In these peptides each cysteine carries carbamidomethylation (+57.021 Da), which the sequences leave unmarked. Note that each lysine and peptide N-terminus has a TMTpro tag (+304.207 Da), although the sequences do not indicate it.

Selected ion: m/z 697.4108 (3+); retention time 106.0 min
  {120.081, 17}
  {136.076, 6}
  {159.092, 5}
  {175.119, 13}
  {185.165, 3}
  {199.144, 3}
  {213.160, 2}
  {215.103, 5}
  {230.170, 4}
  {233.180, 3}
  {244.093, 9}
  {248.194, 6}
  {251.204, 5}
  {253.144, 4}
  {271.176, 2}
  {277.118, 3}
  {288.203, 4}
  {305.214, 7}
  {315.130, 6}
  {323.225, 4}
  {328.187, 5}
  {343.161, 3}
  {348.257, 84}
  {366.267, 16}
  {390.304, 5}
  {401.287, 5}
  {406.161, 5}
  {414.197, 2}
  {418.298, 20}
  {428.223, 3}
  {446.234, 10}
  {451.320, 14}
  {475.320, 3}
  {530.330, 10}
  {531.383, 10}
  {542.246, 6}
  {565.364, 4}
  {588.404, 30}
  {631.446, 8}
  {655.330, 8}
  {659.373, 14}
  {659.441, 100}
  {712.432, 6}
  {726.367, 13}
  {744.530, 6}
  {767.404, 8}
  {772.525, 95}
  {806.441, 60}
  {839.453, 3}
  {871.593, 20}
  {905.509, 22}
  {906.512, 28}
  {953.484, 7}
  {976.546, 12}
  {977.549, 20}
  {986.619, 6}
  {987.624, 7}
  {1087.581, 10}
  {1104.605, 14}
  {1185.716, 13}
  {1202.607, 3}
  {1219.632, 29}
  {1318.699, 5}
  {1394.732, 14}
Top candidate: IIGALVDQAVFEELIR (high)
Calculated mass: 2089.2108 Da | Precursor error: -0.1 ppm | Explained intensity: 67% | Bond coverage: 15 of 15 | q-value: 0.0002 | Observed mass: 2089.211 Da | Order taken from the database: none
Peak labels:
- 120.081: imm F
- 175.119: y1
- 185.165: internal LV-28
- 213.160: internal LV
- 215.103: internal VD
- 244.093: internal DQ
- 271.176: y2-17
- 277.118: internal FE
- 288.203: y2
- 305.214: whole tag
- 315.130: internal DQA
- 328.187: internal LVD
- 343.161: internal VDQ
- 390.304: a1
- 401.287: y3
- 406.161: internal FEE
- 414.197: internal VDQA
- 418.298: b1
- 530.330: y4
- 531.383: b2
- 588.404: b3
- 631.446: a4
- 659.373: y5
- 659.441: b4
- 744.530: a5
- 772.525: b5
- 806.441: y6
- 871.593: b6
- 905.509: y7
- 976.546: y8
- 986.619: b7
- 987.624: b7 13C
- 1087.581: y9-17
- 1104.605: y9
- 1185.716: b9
- 1202.607: y10-17
- 1219.632: y10
- 1318.699: y11

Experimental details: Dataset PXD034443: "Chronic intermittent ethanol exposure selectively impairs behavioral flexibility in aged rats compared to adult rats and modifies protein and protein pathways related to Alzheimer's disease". Source species: Rattus norvegicus. Sample conditions: material: hippocampus; time: aged (70 weeks old at start); tmt mix: ethanol gavage and water gavage rats; fraction: 12. The digesting enzyme was trypsin. Acquisition was done on Q Exactive HF.